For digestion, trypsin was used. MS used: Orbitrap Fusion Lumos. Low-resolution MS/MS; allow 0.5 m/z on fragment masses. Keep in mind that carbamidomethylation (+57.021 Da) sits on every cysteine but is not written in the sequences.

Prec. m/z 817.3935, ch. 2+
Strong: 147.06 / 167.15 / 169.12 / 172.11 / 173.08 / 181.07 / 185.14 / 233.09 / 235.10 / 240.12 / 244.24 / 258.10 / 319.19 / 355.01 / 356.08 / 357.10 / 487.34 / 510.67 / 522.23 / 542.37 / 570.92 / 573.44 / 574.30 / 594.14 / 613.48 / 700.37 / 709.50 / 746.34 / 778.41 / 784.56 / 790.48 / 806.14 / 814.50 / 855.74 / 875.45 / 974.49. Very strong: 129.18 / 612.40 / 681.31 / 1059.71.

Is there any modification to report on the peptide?
Yes, this peptide carries phosphorylation on S10.

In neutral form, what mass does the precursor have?
1632.772 Da, from (m/z − 1.00728) × 2.

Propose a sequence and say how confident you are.
1) NGFGTPSPPS[Phospho]PPGITK: 90%
2) NGFGTPS[Phospho]PPSPPGITK: 10%
The fragments leave the site open.

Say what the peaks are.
[(147.06, "y1"), (612.40, "y6"), (487.34, "y9(2+)"), (172.11, "b2"), (319.19, "b3"), (129.18, "y1-18"), (681.31, "y7-98"), (778.41, "y8-98"), (875.45, "y9-98"), (1059.71, "y11-98"), (613.48, "y6 isotope")]

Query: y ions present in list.
y1, y6 and y9.

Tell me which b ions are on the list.
b2 and b3.

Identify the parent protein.
G1-specific transcriptional repressor WHI5 (WHI5, Q12416), residues 53 to 68.

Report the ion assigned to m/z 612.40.
m/z 612.40 is identified as y6, representing the last 6 residues (PPGITK), charge 1+.